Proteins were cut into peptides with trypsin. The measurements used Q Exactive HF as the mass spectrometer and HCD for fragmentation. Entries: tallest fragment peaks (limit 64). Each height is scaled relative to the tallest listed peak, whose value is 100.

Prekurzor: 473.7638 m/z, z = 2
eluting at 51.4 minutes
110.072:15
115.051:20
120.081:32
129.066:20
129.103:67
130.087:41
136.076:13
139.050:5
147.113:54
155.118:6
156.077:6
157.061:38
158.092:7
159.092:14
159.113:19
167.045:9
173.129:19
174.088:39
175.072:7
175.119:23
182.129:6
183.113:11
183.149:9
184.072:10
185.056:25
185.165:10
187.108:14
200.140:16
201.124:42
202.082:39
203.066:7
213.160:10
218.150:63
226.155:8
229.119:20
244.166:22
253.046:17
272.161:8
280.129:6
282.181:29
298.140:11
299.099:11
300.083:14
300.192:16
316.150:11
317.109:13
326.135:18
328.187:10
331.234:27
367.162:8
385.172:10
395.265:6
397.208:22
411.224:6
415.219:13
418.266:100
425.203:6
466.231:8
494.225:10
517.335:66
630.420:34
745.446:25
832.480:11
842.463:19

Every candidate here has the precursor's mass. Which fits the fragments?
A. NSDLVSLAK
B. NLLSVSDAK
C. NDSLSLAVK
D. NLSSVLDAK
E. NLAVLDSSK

Best fit: A
b and y ions matched to peaks: 10 for A, 3 for B, 5 for C, 3 for D and 2 for E.

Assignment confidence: 99%
Assigned peaks: 129.103 [y1-H2O], 130.087 [y1-NH3], 147.113 [y1], 159.113 [int. VS-CO], 174.088 [a2], 175.072 [int. SD-CO], 184.072 [b2-H2O], 185.056 [b2-NH3], 185.165 [int. LV-CO], 187.108 [int. VS], 200.140 [y2-H2O], 201.124 [y2-NH3], 202.082 [b2], 203.066 [int. SD], 213.160 [int. LV], 218.150 [y2], 229.119 [int. DL], 272.161 [int. SLA], 282.181 [int. LVS-H2O], 298.140 [int. SDL-H2O], 299.099 [b3-H2O], 300.083 [b3-NH3], 300.192 [int. LVS], 316.150 [int. SDL], 317.109 [b3], 328.187 [int. DLV], 331.234 [y3], 415.219 [int. SDLV], 418.266 [y4], 517.335 [y5], 630.420 [y6], 745.446 [y7], 832.480 [y8]